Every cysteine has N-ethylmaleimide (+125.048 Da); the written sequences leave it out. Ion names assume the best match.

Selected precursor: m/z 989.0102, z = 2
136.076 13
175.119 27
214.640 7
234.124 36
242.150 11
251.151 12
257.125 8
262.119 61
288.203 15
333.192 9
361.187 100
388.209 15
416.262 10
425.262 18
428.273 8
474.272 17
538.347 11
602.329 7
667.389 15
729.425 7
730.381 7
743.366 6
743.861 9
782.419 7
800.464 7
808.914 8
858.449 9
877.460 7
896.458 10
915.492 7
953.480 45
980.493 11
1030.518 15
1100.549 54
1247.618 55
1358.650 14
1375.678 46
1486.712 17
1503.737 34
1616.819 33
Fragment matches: 175.119 y1, 288.203 y2, 425.262 y3, 538.347 y4, 667.389 y5, 782.419 y6, 896.458 y7, 953.480 y8, 1100.549 y9, 1247.618 y10, 1375.678 y11, 1503.737 y12, 1616.819 y13, 808.914 y13 2+, 858.449 y14 2+, 262.119 b2, 361.187 b3, 474.272 b4, 602.329 b5, 877.460 b7, 1358.650 y11-NH3, 1486.712 y12-NH3, 743.366 y12-H2O 2+, 743.861 y12-NH3 2+, 234.124 a2, 333.192 a3, 980.493 prec-NH3 2+, 242.150 internal LQ, 251.151 internal LH, 257.125 internal QQ
Leading candidate: NFVLQQFFGNDELHLR - 90%
Modifications: none
Elemental formula: C91H133N25O25
From protein: Protein virilizer (vir, Q9W1R5)

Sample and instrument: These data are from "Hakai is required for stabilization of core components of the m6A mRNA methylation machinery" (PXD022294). Sample from Drosophila melanogaster. Conditions of this sample: strain: S2R+; material: cells; genotype: control knockdown (lacZ dsRNA). The sample was digested using trypsin. Note that the data were acquired on Q Exactive Plus with HCD fragmentation.